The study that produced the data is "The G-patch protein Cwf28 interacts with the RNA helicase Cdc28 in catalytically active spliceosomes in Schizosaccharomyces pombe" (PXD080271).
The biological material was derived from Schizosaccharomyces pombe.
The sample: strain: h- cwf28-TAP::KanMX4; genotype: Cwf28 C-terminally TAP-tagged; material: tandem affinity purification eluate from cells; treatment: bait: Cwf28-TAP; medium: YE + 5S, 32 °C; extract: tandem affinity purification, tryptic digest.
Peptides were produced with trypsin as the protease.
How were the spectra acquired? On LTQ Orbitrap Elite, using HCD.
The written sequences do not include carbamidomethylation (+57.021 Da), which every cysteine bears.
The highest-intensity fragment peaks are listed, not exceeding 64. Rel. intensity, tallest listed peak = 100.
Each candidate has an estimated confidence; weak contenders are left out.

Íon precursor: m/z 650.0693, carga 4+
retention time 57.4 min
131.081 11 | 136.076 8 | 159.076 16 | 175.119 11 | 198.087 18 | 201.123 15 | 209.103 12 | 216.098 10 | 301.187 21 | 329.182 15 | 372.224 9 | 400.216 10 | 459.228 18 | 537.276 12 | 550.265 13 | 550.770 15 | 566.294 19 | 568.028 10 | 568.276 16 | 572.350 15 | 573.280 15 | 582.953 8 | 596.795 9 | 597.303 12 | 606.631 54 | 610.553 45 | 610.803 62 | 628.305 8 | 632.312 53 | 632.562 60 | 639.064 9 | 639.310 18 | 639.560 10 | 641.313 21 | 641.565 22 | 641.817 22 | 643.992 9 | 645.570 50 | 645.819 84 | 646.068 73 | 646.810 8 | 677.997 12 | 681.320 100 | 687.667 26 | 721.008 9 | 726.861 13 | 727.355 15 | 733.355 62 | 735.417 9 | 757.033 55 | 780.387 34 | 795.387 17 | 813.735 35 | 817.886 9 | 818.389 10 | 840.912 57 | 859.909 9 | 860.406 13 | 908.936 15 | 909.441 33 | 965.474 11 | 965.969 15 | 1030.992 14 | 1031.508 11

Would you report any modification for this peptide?
No, nothing to report.

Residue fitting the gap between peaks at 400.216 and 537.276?
The residue mass of histidine (H) is 137.059, which matches the gap of 137.060.

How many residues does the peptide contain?
Number of residues: 23.

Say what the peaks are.
ion	m/z
y1 +R	175.119
y4 +EYV	566.294
y5 +D	681.320
y6 +V	780.387
y7++ +H	459.228
y9++ +ID	573.280
y15++	908.936
y16++ +I	965.474
y16+++	643.992
y17++ +M	1030.992
y17+++	687.667
y18+++ +H	733.355
y19+++ +A	757.033
y21+++ +GL	813.735
y21++++	610.553
y22++++ +S	632.312
b2 +AS	159.076
b3 +G	216.098
b4 +L	329.182
b5 +A	400.216
b6 +H	537.276
b14++	726.861
b16++ +ID	840.912
b17++ +H	909.441
b17+++	606.631
b19+++ +VD	677.997
b20+++ +E	721.008
b3-H2O	198.087
a2	131.081
a4	301.187
a5	372.224
p-H2O++++	645.570
p-NH3++++	645.819
internal AH	209.103
immonium Y	136.076
y21++++ iso1	610.803
y22++++ iso1	632.562
p-NH3++++ iso1	646.068
y16++ iso1	965.969

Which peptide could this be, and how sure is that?
ASGLAHMIATMRPDIDHVDEYVR, 0.99